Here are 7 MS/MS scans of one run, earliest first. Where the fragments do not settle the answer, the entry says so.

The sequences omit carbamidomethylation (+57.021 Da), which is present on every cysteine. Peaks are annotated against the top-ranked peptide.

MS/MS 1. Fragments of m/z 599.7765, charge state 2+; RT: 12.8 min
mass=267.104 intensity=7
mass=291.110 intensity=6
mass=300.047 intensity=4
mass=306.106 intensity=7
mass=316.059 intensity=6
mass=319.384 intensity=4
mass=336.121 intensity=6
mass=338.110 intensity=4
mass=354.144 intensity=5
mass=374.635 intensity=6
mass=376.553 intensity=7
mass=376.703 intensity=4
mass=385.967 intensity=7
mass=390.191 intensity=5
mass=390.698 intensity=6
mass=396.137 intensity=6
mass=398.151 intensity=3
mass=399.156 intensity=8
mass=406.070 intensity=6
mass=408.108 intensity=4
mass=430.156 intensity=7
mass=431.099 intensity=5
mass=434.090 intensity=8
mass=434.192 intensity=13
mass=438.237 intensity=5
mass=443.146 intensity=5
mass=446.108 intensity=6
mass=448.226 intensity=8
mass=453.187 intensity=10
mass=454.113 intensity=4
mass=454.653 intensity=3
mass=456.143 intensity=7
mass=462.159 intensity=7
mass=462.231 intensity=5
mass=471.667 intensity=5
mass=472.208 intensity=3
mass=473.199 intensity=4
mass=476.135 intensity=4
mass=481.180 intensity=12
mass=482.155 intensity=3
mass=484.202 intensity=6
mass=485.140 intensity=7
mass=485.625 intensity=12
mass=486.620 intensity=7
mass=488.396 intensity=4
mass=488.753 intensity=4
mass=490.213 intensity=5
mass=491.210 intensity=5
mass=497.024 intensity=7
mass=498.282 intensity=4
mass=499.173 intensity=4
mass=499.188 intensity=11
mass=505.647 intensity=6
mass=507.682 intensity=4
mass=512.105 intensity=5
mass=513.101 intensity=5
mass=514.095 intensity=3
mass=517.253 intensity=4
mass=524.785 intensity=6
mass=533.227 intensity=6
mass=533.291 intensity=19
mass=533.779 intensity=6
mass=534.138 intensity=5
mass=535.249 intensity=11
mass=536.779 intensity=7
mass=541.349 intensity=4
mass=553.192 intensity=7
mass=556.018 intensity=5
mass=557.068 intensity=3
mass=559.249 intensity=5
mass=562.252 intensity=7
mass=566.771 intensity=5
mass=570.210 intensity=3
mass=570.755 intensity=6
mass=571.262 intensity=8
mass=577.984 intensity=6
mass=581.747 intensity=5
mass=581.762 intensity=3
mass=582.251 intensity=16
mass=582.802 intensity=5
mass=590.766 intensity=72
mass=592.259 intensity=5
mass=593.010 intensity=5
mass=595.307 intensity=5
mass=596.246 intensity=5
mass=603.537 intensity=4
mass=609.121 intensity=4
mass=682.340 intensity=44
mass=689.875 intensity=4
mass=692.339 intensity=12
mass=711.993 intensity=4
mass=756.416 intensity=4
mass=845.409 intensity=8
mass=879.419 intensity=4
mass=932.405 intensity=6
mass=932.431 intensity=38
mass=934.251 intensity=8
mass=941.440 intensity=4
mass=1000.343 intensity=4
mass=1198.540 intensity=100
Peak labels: no assignments
Top candidate: unidentified

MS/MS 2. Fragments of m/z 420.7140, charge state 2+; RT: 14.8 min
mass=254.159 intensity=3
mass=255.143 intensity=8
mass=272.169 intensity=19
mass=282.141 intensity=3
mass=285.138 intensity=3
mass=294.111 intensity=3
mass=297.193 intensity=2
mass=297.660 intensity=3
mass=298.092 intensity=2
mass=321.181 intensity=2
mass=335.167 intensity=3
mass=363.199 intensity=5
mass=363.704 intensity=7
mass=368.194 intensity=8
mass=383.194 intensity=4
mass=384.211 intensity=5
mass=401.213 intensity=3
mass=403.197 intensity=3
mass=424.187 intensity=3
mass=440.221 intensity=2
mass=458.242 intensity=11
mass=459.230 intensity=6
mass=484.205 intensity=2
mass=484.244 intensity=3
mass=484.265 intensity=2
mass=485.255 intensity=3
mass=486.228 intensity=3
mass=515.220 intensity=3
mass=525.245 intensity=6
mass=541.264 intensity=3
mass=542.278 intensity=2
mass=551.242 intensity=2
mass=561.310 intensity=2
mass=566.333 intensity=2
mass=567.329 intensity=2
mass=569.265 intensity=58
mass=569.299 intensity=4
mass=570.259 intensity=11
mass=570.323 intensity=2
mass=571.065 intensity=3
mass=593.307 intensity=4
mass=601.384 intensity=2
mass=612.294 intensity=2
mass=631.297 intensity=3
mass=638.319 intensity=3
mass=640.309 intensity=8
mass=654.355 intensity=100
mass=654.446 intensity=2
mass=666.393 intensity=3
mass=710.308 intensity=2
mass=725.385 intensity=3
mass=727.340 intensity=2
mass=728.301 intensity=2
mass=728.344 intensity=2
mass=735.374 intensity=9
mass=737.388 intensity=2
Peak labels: no assignments
Top candidate: unassigned

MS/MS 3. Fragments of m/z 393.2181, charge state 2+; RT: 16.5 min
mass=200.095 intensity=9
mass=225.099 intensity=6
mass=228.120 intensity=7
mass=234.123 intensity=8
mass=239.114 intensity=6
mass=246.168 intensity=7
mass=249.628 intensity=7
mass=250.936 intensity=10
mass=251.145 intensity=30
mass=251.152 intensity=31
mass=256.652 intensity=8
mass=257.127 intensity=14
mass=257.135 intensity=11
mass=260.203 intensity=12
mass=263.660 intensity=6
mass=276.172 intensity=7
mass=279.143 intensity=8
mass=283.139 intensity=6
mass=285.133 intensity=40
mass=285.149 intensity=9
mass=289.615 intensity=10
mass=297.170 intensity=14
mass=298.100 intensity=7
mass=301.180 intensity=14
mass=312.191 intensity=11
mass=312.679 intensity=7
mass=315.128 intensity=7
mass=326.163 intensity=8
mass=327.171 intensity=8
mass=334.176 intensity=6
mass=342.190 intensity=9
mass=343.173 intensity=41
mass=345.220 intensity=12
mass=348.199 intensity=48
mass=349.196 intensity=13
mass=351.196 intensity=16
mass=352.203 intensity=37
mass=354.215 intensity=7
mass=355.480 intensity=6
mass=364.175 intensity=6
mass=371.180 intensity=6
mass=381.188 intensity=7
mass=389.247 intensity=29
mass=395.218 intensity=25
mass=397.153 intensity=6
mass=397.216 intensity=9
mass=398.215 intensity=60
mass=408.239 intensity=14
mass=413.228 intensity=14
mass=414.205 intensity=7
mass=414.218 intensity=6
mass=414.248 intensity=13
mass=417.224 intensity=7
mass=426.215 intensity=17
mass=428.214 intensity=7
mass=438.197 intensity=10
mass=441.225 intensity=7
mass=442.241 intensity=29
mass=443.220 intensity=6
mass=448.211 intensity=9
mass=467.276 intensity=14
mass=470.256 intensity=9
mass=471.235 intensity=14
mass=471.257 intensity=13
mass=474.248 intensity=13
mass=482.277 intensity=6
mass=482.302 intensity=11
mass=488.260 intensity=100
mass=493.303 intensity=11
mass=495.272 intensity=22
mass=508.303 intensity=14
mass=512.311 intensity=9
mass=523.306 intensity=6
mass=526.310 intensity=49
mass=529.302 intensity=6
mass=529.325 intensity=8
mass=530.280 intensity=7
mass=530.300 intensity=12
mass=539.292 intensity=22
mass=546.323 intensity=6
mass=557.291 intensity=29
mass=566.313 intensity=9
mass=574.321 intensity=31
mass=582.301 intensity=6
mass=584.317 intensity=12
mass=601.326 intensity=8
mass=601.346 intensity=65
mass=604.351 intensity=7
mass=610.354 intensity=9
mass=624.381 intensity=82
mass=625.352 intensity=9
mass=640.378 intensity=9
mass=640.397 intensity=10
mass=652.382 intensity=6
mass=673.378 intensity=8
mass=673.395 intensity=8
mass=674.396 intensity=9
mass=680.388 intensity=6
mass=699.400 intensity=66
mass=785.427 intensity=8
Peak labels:
351.196 y3
488.260 y4
601.346 y5
301.180 y5^2+
582.301 b5
334.176 y3-NH3
471.235 y4-NH3
584.317 y5-NH3
417.224 b4-H2O
785.427 p
Top candidate: SPLHFKG
Certainty: 60%
Further peaks fit a co-eluting peptide: EGRVPLHTLR (3+), giving b3 343.173, y3 389.247, b4 442.241, y4 526.310, b5 539.292

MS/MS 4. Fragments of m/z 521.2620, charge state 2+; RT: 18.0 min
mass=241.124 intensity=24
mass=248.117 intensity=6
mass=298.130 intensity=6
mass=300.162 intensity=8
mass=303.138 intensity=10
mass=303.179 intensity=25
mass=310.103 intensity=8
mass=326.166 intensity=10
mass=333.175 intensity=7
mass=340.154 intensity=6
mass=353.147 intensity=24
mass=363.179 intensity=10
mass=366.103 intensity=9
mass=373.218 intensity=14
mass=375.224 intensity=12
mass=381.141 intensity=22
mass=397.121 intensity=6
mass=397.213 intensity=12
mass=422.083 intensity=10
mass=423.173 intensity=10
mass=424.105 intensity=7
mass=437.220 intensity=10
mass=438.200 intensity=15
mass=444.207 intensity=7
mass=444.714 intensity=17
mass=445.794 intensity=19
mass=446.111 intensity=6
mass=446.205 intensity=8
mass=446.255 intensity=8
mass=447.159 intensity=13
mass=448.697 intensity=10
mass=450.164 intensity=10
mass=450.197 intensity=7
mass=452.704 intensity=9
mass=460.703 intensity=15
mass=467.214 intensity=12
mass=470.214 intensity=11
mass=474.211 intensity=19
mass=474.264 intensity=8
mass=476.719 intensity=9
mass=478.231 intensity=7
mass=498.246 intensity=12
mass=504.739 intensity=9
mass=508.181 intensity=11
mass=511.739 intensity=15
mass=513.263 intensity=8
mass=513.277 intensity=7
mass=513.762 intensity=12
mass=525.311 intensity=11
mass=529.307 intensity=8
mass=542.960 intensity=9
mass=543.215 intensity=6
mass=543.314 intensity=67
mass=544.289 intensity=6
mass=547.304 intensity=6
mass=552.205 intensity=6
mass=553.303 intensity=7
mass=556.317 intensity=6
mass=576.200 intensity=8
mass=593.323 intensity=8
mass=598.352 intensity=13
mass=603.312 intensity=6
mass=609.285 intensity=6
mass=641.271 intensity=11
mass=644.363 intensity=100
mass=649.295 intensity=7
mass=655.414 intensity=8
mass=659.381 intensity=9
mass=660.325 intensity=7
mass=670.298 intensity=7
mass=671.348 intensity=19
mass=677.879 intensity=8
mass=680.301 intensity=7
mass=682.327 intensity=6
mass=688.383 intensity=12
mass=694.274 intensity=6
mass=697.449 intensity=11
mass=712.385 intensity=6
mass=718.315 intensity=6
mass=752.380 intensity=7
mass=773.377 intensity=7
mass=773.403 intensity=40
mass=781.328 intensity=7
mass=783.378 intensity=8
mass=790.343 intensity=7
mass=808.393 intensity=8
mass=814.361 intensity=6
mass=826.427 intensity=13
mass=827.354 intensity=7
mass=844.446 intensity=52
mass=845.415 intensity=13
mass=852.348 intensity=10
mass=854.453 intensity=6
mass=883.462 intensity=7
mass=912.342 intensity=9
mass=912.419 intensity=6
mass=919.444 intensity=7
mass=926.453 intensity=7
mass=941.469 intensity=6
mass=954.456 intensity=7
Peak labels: no assignments
Top candidate: no reliable match

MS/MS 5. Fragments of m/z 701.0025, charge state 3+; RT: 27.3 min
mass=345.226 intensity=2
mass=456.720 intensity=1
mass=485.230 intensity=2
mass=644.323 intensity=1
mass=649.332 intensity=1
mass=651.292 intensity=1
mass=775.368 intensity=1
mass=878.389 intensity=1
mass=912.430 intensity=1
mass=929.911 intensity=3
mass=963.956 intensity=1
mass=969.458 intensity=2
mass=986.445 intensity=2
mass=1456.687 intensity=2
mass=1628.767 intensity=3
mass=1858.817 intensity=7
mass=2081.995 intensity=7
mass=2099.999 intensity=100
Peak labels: no assignments
Top candidate: unassigned
Some peaks fit a peptide that may have been co-isolated: KIDDATGVETTGHEWDGIR (3+), giving y3 345.226, b6 644.323, y6 775.368, y7 912.430, y8 969.458, y13 1456.687, y15 1628.767, y17 1858.817

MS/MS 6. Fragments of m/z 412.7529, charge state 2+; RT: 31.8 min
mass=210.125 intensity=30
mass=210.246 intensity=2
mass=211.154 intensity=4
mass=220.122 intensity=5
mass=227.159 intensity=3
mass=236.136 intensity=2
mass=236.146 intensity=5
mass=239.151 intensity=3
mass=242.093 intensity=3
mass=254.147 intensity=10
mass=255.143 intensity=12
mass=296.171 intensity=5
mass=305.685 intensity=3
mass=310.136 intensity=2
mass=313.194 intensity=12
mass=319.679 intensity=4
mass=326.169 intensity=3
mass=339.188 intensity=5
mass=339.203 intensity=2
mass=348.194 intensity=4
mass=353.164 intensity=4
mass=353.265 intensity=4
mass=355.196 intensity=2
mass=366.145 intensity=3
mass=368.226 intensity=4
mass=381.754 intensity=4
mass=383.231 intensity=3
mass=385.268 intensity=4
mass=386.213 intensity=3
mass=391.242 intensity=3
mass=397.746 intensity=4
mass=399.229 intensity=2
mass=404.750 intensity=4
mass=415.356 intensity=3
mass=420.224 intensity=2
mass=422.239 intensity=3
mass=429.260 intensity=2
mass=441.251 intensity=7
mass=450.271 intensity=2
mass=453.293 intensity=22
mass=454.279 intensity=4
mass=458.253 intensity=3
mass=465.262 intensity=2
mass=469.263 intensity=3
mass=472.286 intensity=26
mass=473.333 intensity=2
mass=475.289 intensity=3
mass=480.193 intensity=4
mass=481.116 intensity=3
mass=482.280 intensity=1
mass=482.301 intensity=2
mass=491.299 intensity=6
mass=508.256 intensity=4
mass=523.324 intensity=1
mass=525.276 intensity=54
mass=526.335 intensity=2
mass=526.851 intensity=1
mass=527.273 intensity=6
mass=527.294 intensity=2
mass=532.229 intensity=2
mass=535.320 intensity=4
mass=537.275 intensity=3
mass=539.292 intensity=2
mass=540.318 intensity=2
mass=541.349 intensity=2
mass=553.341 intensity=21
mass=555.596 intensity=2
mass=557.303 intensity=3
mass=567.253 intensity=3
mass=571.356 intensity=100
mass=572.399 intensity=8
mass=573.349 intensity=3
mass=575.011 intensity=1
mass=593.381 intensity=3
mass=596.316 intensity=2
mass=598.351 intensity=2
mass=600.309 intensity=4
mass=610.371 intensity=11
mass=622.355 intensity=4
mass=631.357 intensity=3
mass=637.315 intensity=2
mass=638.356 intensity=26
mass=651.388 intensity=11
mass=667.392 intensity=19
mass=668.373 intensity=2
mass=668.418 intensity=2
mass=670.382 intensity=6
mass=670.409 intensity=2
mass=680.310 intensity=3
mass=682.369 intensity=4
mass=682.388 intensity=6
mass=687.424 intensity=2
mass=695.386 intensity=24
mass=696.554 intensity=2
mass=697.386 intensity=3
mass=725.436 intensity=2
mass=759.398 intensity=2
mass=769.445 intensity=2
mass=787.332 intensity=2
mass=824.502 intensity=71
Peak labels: no assignments
Top candidate: unidentified

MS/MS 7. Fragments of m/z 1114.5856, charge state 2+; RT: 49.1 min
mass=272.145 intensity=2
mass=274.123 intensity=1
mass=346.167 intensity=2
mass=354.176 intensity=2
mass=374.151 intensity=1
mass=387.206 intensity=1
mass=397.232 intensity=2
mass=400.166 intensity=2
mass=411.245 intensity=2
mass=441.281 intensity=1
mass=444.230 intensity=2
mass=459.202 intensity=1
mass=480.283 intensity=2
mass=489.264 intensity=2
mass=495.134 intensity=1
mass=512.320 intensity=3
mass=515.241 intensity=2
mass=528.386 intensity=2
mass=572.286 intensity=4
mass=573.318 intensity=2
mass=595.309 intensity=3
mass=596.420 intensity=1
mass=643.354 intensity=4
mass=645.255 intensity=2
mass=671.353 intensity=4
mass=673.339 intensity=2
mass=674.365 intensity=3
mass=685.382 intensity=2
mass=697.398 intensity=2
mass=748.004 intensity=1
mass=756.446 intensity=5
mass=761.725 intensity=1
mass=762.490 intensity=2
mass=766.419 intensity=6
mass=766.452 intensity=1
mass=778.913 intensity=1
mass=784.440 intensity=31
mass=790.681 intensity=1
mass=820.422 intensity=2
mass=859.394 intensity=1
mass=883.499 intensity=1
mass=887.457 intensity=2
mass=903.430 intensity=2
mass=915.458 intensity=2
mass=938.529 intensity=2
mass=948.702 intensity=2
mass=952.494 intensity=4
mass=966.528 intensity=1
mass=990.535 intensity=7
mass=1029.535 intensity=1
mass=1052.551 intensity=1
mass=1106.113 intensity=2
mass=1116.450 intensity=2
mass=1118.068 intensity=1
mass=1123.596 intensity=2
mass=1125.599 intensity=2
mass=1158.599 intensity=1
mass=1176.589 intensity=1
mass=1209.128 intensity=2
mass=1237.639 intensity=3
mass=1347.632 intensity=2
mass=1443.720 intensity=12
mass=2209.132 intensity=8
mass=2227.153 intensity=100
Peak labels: no assignments
Top candidate: no reliable match
Some peaks fit a peptide that may have been co-isolated: VGGLACILPGNANPGAGLDAYVK (2+), giving y4 480.283, y5 595.309, b7 671.353, b8 784.440, b11 1052.551, b12 1123.596, b13 1237.639, y15 1443.720

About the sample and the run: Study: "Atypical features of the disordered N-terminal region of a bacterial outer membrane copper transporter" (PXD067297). This sample is of Caulobacter vibrioides NA1000 origin. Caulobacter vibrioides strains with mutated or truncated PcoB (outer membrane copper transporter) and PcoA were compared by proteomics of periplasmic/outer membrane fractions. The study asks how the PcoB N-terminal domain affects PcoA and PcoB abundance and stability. Sample details: strain: NA1000; medium: PYE. Protease for the digest: trypsin. MS instrument: timsTOF Pro.